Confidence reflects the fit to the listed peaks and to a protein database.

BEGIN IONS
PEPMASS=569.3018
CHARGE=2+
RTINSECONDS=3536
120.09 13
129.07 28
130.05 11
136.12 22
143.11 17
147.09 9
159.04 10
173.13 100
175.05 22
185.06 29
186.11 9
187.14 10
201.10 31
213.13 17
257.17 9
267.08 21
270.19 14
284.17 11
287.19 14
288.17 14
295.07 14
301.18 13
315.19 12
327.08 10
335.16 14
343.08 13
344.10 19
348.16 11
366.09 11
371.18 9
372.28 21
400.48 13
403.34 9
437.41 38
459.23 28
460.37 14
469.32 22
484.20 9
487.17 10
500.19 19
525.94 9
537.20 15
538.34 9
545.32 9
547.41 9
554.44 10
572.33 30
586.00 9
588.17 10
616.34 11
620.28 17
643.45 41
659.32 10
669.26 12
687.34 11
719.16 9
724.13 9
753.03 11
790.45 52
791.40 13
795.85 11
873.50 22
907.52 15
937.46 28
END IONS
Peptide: SIM[Oxidation]FAISGPAK (prob. 0.99)
Modified residues: oxidation on M3; Chemical formula: C51H84N12O15S; Share of listed intensity explained: 41%; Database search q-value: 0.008; Protein: 6-phosphogluconolactonase (pgl, A0ABU5LP17); Protein positions: 190-200; Measured neutral mass: 1136.589 Da
Peak assignments: a2 173.13, y8 790.45, y7 643.45, b2 201.10, y6 572.33, y5 459.23, y9 937.46, y1-H2O 129.07, y9²⁺ 469.32, y4 372.28, Imm-F 120.09, y8 13C 791.40, y3 315.19, b3 348.16, y1 147.09, y10²⁺ 525.94

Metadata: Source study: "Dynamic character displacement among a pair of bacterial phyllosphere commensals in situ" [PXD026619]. Species in the dataset: Rhizobium sp. Leaf68 and Sphingomonas sp. Leaf257. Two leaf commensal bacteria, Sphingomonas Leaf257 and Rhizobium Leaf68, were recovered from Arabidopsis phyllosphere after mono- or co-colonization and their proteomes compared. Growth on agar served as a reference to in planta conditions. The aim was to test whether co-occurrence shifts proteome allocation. Protein cleavage by trypsin. Setup: Orbitrap Fusion, HCD. The fragment scans are low resolution (about ±0.5 m/z).